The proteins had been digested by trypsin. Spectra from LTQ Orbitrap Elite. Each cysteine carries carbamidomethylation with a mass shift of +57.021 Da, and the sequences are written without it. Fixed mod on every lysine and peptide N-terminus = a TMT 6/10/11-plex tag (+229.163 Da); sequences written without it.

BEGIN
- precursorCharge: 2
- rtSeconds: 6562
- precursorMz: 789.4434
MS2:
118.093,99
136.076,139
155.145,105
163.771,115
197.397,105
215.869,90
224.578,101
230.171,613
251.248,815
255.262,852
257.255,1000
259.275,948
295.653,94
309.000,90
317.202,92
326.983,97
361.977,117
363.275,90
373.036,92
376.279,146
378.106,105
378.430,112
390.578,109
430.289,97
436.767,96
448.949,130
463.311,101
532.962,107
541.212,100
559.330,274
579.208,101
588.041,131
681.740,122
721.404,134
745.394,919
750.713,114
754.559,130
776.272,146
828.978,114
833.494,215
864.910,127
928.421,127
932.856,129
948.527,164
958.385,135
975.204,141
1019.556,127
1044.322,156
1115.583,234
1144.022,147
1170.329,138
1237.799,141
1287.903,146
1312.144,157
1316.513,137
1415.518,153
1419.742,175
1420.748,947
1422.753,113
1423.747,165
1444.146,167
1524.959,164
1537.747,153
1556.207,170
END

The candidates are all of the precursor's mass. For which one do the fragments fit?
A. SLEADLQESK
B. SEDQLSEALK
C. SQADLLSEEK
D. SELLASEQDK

Candidate A.

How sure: 99%
Annotation:
230.171  cleaved tag
317.202  b1
376.279  y1
430.289  b2
463.311  y2
559.330  b3
745.394  b5
833.494  y5
948.527  y6
1019.556  y7
1115.583  b8